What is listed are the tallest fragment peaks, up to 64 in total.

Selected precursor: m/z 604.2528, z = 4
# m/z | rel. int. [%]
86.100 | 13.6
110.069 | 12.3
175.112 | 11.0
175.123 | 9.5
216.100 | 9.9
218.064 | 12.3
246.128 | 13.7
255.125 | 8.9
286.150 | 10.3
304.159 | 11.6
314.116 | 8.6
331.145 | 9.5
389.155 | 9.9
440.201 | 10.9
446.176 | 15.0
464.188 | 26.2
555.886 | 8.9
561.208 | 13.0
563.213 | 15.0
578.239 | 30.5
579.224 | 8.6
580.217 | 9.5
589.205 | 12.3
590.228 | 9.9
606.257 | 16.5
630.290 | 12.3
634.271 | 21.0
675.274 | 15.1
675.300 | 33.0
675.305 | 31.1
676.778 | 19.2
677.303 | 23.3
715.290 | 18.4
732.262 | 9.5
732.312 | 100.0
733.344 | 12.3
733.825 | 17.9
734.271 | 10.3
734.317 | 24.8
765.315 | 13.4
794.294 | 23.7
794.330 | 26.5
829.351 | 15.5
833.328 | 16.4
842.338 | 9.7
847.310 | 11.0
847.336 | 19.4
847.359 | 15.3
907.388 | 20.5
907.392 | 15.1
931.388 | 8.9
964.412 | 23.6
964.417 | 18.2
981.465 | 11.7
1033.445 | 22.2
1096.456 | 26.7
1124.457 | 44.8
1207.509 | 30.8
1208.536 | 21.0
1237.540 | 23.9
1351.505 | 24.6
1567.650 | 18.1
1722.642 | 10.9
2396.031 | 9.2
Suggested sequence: STGHGGHC[Carbamidomethyl]IGC[Carbamidomethyl]IDNTDGPNC[Carbamidomethyl]ER
Posterior probability: 0.99
Modified residues: carbamidomethylation on C8, carbamidomethylation on C11 and carbamidomethylation on C20 | Chemical formula: C92H144N34O37S3 | Explained intensity: 63% | Backbone bonds with an ion: 16 of 21 | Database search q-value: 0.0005
Matched peaks:
mz,ion
175.123,y1
304.159,y2
464.188,y3
578.239,y4
675.300,y5
732.312,y6
847.336,y7
440.201,b5
634.271,b7
794.294,b8
907.388,b9
964.412,b10
1124.457,b11
1237.540,b12
676.778,b13 2+
733.825,b14 2+
1567.650,b15
286.150,y2-H2O
446.176,y3-H2O
561.208,y4-NH3
715.290,y6-NH3
829.351,y7-H2O
931.388,y8-NH3
580.217,y10-H2O 2+
833.328,b16-NH3 2+
1722.642,b17-NH3
1096.456,a11
1207.509,precursor 2+
216.100,int. NT
218.064,int. GC[Carbamidomethyl]
331.145,int. C[Carbamidomethyl]IG
389.155,int. C[Carbamidomethyl]ID
86.100,immonium L/I
110.069,immonium H
734.317,b14 2+ isotope

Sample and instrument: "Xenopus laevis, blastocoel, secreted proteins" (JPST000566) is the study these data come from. The biological source of the sample is Xenopus laevis. Protease for the digest: trypsin.